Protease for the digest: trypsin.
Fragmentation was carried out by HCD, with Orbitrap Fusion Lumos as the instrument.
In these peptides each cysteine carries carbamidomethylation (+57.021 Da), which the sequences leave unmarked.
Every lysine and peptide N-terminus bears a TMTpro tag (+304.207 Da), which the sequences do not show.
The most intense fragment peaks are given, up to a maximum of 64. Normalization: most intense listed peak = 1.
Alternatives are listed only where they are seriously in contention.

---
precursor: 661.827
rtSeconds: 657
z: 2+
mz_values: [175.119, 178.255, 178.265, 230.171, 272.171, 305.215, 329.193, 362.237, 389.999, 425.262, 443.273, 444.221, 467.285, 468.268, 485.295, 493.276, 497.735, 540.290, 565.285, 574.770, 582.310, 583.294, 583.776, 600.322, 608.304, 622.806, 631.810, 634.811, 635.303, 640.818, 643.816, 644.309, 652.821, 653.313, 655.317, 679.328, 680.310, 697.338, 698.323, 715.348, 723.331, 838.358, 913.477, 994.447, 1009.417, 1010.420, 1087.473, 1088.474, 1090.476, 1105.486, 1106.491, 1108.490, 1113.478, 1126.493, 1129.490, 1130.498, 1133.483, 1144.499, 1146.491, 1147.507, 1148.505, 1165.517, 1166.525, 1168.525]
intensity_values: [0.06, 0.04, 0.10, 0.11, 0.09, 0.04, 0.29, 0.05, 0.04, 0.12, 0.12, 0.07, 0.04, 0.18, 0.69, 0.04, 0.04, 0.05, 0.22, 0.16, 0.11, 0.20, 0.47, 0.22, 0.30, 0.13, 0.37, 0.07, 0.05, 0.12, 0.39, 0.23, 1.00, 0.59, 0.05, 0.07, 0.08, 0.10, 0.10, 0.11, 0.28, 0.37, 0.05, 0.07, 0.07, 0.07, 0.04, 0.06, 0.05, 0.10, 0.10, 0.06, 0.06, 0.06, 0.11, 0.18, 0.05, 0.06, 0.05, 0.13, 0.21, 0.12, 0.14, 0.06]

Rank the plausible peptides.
{"GMDDDRGPR": "almost certain"}

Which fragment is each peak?
175.119 -> y(1), 272.171 -> y(2), 305.215 -> cleaved tag, 329.193 -> y(3), 362.237 -> b(1), 467.285 -> y(4)-H2O, 468.268 -> y(4)-NH3, 485.295 -> y(4), 493.276 -> b(2), 497.735 -> b(6)^2, 574.770 -> b(8)^2, 582.310 -> y(5)-H2O, 583.294 -> y(5)-NH3, 600.322 -> y(5), 608.304 -> b(3), 652.821 -> prec-H2O^2, 653.313 -> prec-NH3^2, 697.338 -> y(6)-H2O, 698.323 -> y(6)-NH3, 715.348 -> y(6), 723.331 -> b(4), 838.358 -> b(5)

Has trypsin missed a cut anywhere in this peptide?
The missed-cleavage count is 1, with no cut after R6.

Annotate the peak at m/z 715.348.
Ion: y(6). m/z: 715.348. Corresponds to the last 6 residues (DDRGPR), charge 1+.

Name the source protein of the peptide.
Eukaryotic translation initiation factor 3 subunit A (Eif3a, P23116), residues 1041 to 1049.

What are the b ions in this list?
b1, b2, b3, b4, b5, b6 and b8.